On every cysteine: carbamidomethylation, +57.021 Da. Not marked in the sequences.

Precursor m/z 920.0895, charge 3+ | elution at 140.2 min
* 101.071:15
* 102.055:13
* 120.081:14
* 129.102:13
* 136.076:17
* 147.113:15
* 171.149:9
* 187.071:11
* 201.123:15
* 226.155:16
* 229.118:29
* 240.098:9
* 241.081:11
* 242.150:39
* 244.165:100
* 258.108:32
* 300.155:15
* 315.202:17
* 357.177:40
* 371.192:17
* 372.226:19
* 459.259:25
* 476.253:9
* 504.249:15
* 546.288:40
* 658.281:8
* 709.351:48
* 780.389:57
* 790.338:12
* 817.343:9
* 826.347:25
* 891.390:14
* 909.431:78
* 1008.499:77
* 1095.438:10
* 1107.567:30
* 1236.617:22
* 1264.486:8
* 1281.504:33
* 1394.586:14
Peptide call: AGLDFGNDTGM(ox)GELQEVVEAYSSGAPK (99%)
Modified residues: oxidation on M11 | Mass error: +1.0 ppm | Share of listed intensity explained: 95% | Bond coverage: 20 of 26 | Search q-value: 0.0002 | Source protein: Uncharacterized protein (D9Q98_007898, A0A9D4YTZ3) | Species: Chlorella vulgaris | Precursor neutral mass: 2757.247 Da | Order not fixed by the main ion series: A1-L3, G6-D8, G10-M11, G12-E13
Ion assignments: a(2) (101.071); E immonium (102.055); F immonium (120.081); y(1)-18 (129.102); Y immonium (136.076); y(1) (147.113); int(GE) (187.071); int(LD-28) (201.123); y(2)-18 (226.155); int(LD) (229.118); int(QE-18) (240.098); b(3) (242.150); y(2) (244.165); int(QE) (258.108); int(GEL) (300.155); y(3) (315.202); b(4) (357.177); int(ELQ) (371.192); y(4) (372.226); y(5) (459.259); a(5) (476.253); b(5) (504.249); y(6) (546.288); b(7)-17 (658.281); y(7) (709.351); y(8) (780.389); b(8) (790.338); b(9) (891.390); y(9) (909.431); y(10) (1008.499); b(11) (1095.438); y(11) (1107.567); y(12) (1236.617); b(13)-17 (1264.486); b(13) (1281.504); b(14) (1394.586)

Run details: Sample from Chlorella vulgaris. Proteolysis: trypsin. Fragment spectra were generated by HCD and measured on Q Exactive.